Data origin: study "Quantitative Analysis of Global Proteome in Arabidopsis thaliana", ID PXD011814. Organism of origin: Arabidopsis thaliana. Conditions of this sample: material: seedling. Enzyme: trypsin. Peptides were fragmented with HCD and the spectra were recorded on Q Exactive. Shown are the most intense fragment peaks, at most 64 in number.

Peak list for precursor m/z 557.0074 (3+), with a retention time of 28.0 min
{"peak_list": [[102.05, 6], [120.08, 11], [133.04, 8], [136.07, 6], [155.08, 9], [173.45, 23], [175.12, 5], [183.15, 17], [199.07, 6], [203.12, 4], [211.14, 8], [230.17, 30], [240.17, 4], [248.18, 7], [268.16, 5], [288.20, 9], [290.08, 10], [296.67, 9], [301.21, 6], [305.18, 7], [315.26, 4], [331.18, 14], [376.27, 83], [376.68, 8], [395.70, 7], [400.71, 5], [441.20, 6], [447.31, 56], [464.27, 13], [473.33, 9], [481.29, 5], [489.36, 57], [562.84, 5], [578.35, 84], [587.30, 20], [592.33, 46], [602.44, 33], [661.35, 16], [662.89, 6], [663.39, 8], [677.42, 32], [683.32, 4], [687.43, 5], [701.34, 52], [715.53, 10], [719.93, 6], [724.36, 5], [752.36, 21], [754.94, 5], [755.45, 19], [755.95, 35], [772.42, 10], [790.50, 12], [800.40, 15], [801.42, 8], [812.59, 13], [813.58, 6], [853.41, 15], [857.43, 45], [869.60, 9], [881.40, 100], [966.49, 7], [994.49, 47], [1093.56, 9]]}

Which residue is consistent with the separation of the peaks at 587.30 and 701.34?
The difference is 114.04, which corresponds to asparagine (N), residue mass 114.04.

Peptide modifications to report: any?
Yes. Modification(s): a TMT 6/10/11-plex tag on the N-terminus and a TMT 6/10/11-plex tag on K12.

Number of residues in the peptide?
12 residues in total.

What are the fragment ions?
mz,ion
376.27,y1+
489.36,y2+
602.44,y3+
715.53,y4+
812.59,y5+
869.60,y6+
301.21,b1+
587.30,b4+
701.34,b5+
800.40,b6+
857.43,b7+
772.42,a6+
268.16,internal GPL
230.17,whole tag

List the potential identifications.
[TMT6plex]-ANGDNVGPLLLK[TMT6plex], 0.99
Apparently also in the isolation window: [TMT6plex]-SFQC[Carbamidomethyl]ELVMAK[TMT6plex] (3+, m/z 557.64): y2+ 447.31, b2+ 464.27, y3+ 578.35, b3+ 592.33, y4+ 677.42, b4+ 752.36, y5+ 790.50, b5+ 881.40, b6+ 994.49, b7+ 1093.56